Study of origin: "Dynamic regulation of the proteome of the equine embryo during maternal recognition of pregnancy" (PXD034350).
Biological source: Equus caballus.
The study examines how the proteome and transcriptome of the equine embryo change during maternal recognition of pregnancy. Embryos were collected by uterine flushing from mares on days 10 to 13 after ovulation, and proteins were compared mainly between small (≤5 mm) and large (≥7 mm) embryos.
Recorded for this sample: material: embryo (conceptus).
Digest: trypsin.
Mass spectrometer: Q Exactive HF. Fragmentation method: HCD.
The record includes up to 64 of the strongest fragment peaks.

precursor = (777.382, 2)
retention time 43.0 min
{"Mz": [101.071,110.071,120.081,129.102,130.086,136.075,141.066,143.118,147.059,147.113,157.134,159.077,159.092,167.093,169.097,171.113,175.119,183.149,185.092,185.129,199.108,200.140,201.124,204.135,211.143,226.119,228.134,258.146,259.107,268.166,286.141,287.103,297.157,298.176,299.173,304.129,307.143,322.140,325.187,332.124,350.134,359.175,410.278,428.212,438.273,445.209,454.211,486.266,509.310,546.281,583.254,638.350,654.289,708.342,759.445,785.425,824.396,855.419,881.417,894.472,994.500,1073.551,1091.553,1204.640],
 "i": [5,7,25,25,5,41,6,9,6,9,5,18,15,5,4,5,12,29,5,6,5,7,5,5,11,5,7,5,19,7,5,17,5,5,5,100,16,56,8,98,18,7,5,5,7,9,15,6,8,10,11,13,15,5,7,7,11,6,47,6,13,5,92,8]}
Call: E[+57.0215]YLPIGGLAEFC[+57.0215]K [0.60]; alternatively [+57.0215]-EYLPIGGLAEFC[+57.0215]K [0.10]
These differ only in where the modification sits.
Identified fragments (best match):
147.113	y1
307.143	y2
454.211	y3
583.254	y4
654.289	y5
824.396	y7
881.417	y8
994.500	y9
1091.553	y10
546.281	y10++
1204.640	y11
350.134	b2
129.102	y1-H2O
130.086	y1-NH3
1073.551	y10-H2O
332.124	b2-H2O
445.209	b3-H2O
159.077	a1
322.140	a2
143.118	internal-IG-CO
157.134	internal-LA-CO
171.113	internal-IG
183.149	internal-LP-CO
185.129	internal-LA
211.143	internal-LP
228.134	internal-IGG
268.166	internal-PIG
299.173	internal-GGLA
325.187	internal-PIGG
438.273	internal-PIGGL
509.310	internal-PIGGLA
120.081	immonium F
136.075	immonium Y